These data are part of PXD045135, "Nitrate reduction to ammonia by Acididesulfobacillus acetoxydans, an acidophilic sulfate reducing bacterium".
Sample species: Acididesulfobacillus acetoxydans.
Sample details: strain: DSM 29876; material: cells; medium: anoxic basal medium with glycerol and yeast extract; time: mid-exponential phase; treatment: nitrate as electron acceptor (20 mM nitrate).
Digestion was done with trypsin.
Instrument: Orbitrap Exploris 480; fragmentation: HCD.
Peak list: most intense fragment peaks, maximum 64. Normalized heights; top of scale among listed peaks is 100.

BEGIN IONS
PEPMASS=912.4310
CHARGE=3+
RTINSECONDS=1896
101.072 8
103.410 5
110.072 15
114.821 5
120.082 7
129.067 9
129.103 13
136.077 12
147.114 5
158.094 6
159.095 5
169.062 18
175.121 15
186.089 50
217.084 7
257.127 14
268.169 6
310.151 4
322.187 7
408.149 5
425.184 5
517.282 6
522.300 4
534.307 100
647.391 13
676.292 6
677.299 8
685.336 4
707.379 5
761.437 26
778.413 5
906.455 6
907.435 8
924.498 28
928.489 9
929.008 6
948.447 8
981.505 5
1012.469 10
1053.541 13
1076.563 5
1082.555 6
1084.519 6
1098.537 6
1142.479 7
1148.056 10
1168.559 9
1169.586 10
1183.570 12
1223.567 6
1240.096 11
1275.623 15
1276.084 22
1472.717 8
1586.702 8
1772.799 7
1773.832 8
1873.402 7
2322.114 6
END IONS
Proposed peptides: {"GQANAVTAHLWDSDTDEYNIPYVR": 0.90}
Elemental formula: C120H175N33O41 | Precursor error: +3.2 ppm | Share of listed intensity explained: 61% | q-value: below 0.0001 | From protein: DNA binding domain, excisionase (DEACI_0085, A0A8S0VVH0) | Residues: 126-149 | Neutral mass: 2734.271 Da | Order not shown by the fragments: G1-Q2, N4-L10, D12-T15, P21-V23
Peak labels: Imm-Q 101.072; Imm-H 110.072; Imm-Y 136.077; a2 158.094; Imm-W 159.095; b2-NH3 169.062; y1 175.121; b2 186.089; internal-DT 217.084; b3 257.127; internal-TAH 310.151; internal-AHL 322.187; b5-NH3 425.184; y4-NH3 517.282; y4 534.307; y5 647.391; y6 761.437; y7 924.498; y8 1053.541; y9 1168.559; y21++ 1240.096; y22++ 1275.623; y13 1586.702; y14 1772.799